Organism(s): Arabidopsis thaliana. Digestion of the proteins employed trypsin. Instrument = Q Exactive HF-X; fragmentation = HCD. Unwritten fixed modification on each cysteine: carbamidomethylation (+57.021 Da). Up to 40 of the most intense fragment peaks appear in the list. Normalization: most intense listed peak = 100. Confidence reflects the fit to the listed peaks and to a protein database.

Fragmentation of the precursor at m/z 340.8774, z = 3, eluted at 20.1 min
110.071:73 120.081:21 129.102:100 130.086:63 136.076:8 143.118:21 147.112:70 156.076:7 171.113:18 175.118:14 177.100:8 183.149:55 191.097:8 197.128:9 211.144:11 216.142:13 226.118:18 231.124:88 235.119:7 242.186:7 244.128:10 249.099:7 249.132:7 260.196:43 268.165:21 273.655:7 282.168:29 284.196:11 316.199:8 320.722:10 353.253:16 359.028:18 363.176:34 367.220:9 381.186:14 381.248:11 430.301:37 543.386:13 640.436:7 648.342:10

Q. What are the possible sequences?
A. DKHPIGILK (99%)

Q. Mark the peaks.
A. {"y1 +K": 147.112, "y2 +L": 260.196, "y4 +GI": 430.301, "y5 +I": 543.386, "y6 +P": 640.436, "y6++": 320.722, "b2 +DK": 244.128, "b3 +H": 381.186, "b3++": 191.097, "b6 +PIG": 648.342, "y1-H2O": 129.102, "y1-NH3": 130.086, "y2-H2O": 242.186, "b2-H2O": 226.118, "b3-H2O": 363.176, "internal IG-CO": 143.118, "internal IG": 171.113, "internal PI-CO": 183.149, "internal PI": 211.144, "internal HP": 235.119, "internal PIG": 268.165, "internal IGI": 284.196, "internal PIGI": 381.248, "immonium H": 110.071}

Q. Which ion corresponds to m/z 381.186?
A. m/z 381.186 is assigned as b3, that is, the first 3 residues (DKH), charge 1+.

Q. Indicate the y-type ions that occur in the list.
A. y1, y2, y4, y5 and y6.